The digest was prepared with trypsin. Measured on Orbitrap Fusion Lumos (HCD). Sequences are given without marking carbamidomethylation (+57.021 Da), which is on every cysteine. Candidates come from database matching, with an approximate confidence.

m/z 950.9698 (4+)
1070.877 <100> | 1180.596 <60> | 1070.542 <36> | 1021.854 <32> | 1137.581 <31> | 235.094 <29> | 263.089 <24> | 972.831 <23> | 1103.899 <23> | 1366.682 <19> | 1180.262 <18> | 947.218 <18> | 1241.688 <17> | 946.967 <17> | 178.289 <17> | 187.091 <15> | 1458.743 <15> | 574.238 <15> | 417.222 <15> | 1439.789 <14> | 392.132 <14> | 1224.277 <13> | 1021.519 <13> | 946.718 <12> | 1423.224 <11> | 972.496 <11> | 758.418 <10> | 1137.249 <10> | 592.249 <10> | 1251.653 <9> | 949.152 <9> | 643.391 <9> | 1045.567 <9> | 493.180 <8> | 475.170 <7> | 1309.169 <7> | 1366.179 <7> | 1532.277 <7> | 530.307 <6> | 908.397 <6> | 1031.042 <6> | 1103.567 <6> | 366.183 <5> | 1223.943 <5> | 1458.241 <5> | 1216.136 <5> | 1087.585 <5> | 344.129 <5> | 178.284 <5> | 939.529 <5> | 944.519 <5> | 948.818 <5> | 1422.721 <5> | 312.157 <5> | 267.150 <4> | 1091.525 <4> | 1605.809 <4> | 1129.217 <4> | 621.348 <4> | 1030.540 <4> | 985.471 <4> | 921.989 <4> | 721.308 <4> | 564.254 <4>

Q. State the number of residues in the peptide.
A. It has 34 residues.

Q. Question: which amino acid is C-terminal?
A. R (arginine).

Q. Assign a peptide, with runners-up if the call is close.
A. MMETVFFALDDAEQLFAHHQPTPVTSVDLLGQGR (99%)

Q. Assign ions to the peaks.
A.
1070.877  y29^3+i
1180.596  y32^3+i
1070.542  y29^3
1021.854  y28^3+i
1137.581  y31^3+i
235.094  a2
263.089  b2
972.831  y27^3+i
1366.682  y25^2+i
1180.262  y32^3
947.218  prec-17^4+2i
1241.688  y12
946.967  prec-17^4+i
1458.743  y27^2+i
574.238  b5-18
417.222  y4
1439.789  y14
392.132  b3
1224.277  y33^3+i
1021.519  y28^3
946.718  prec-17^4
1423.224  y26^2+i
972.496  y27^3
758.418  y7
1137.249  y31^3
592.249  b5
949.152  y26^3+i
643.391  y6
1045.567  y10
493.180  b4
475.170  b4-18
1366.179  y25^2
530.307  y5
1031.042  y19^2+i
1103.567  y30^3
366.183  int. FFA
1223.943  y33^3
1458.241  y27^2
944.519  y9
948.818  y26^3
1422.721  y26^2
621.348  y12^2
1030.540  y19^2
721.308  b6-18
564.254  a5